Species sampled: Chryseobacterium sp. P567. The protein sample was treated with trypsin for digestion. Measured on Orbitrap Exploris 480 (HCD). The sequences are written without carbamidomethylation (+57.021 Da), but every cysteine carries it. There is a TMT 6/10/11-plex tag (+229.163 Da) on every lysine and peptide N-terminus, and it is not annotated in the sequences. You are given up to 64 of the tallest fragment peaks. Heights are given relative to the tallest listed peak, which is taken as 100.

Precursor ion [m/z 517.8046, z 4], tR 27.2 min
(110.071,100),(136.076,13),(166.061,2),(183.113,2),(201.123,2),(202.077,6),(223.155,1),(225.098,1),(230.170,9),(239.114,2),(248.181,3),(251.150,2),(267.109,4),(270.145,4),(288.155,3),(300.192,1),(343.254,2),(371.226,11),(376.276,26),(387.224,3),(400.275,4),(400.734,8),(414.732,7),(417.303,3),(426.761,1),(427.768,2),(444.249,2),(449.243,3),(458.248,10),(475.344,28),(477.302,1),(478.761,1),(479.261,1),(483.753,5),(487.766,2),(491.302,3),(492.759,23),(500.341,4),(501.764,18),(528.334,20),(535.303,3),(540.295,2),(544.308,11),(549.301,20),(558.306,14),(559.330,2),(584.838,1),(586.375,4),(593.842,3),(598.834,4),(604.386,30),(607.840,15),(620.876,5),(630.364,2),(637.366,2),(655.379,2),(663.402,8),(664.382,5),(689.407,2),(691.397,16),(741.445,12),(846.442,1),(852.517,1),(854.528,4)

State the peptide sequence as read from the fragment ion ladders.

For precursor m/z 517.8046 and charge 4+: neutral mass 2067.189 Da.

y ions: C-terminus first, starting mass water plus a proton (19.018):
y1 376.276: +357.258 = K(+229.16)
y2 475.344: +99.068 = V
y3 604.386: +129.042 = E
y4 741.445: +137.059 = H
y5 854.528: +113.083 = L/I
From the final y ion to the whole peptide (MH+): 1213.67 = an unresolved gap

b series (read from the N-terminus; start 1.007, a proton):
b1 343.254: +342.247 = L/I with the terminal +229.16
b2 400.275: +57.021 = G
b3 528.334: +128.059 = Q
b4 691.397: +163.063 = Y

b 691.397 plus y 854.528 differs from the neutral mass plus two protons by 523.28 = an unresolved gap

Result: LGQY[523.28]LHEVK, incomplete where a mass is shown. L = Leu or Ile.

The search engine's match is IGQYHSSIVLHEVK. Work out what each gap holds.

523.28 = HSSIV (calculated 523.275)
Peptide mass: 2067.188 Da (calculated).

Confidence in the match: secure
Annotation: {"110.07": "H immonium", "136.08": "Y immonium", "183.11": "internal SI-H2O", "201.12": "internal SI", "223.16": "internal LH-CO", "225.10": "internal HS", "230.17": "cleaved tag", "239.11": "internal HE-CO", "251.15": "internal LH", "267.11": "internal HE", "270.15": "internal SSI-H2O", "288.16": "internal SSI", "300.19": "internal SIV", "343.25": "b1", "371.23": "y4^2+", "376.28": "y1", "387.22": "internal SSIV", "400.28": "b2", "414.73": "b5^2+", "427.77": "y5^2+", "449.24": "b6-H2O^2+", "458.25": "b6^2+", "475.34": "y2", "477.30": "y6^2+", "479.26": "internal VLHE", "492.76": "b7-H2O^2+", "500.34": "a3", "501.76": "b7^2+", "528.33": "b3", "549.30": "b8-H2O^2+", "558.31": "b8^2+", "586.38": "y3-H2O", "598.83": "b9-H2O^2+", "604.39": "y3", "607.84": "b9^2+", "620.88": "y9^2+", "655.38": "b10-H2O^2+", "663.40": "a4", "664.38": "b10^2+", "689.41": "y10^2+", "691.40": "b4", "741.45": "y4", "854.53": "y5"}